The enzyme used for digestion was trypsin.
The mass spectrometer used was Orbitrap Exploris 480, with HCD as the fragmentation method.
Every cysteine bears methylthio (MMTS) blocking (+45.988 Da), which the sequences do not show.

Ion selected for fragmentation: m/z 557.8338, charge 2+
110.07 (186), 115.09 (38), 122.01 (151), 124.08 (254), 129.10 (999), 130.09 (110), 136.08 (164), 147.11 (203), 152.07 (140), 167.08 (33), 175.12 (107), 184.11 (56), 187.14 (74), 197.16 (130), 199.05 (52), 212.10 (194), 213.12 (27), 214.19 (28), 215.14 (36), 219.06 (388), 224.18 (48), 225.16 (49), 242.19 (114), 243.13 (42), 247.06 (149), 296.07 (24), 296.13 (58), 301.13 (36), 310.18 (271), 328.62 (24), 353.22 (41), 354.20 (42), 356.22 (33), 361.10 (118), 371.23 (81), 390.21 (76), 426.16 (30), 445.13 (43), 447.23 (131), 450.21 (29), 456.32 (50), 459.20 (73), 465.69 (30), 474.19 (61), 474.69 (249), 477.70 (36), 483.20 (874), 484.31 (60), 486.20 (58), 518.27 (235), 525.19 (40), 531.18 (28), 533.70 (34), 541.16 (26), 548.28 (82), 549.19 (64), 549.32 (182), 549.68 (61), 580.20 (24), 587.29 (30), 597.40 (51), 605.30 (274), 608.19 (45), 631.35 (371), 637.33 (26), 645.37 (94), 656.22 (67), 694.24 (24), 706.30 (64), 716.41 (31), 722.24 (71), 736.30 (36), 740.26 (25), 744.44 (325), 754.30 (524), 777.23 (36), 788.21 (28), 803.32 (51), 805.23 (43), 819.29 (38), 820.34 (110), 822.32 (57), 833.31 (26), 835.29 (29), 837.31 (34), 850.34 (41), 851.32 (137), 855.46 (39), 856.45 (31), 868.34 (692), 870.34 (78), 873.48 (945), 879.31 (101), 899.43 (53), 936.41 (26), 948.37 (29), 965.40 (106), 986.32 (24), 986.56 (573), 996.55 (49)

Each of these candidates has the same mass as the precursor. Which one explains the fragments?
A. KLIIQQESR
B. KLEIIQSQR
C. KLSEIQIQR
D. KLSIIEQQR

Answer: B, KLEIIQSQR. Matching the b and y ions to the spectrum gives 4 for A, 11 for B, 4 for C and 4 for D.

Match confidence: 99%
Matched peaks:
873.48,y7
986.56,y8
631.35,y5
744.44,y6
518.27,y4
549.32,precursor-NH3²⁺
242.19,b2
175.12,y1
371.23,b3
390.21,y3
484.31,b4
597.40,b5
456.32,a4
225.16,b2-NH3
224.18,b2-H2O
354.20,b3-NH3
353.22,b3-H2O
855.46,y7-H2O
356.22,internal-LEI
856.45,y7-NH3
214.19,a2
Probable co-eluting peptide: CPNCGTHYK, 2+, precursor 557.70. Ions: y1 147.11, b2 247.06, y2 310.18, b3 361.10, y3 447.23, y4 548.28, y5 605.30, y6 754.30, y7 868.34, y8 965.40